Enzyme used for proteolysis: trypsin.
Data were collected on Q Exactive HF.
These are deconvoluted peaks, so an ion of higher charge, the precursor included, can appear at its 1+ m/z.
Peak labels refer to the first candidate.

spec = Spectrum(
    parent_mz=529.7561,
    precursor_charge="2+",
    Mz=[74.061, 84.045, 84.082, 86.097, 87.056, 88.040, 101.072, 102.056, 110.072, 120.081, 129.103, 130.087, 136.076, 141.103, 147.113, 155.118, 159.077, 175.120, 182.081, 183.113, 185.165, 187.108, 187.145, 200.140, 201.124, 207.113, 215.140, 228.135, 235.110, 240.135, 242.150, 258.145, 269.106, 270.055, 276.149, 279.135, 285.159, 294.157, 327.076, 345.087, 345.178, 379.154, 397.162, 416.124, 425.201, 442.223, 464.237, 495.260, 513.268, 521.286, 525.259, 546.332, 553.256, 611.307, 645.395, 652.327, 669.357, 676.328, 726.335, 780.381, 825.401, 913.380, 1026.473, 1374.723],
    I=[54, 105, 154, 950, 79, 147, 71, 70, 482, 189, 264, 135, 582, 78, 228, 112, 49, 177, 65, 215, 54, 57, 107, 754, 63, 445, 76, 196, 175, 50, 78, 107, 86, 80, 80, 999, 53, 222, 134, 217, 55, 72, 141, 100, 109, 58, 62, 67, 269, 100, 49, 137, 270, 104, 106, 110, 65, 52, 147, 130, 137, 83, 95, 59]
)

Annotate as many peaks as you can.
182.081  y1 +Y
279.135  y2 +P
228.135  b2 +NL
285.159  b3 +G
521.286  b5 +VH
652.327  b6 +M
780.381  b7 +Q
87.056  a1
200.140  a2
269.106  int(HM)
294.157  int(GVH)
425.201  int(GVHM)
84.045  imm. Q-NH3
86.097  imm. L/I
101.072  imm. Q
110.072  imm. H
136.076  imm. Y

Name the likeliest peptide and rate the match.
NLGVHMQPY [98%]

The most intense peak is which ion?
The peak at m/z 279.135 is assigned to y2, which represents the last 2 residues (PY), charge 1+.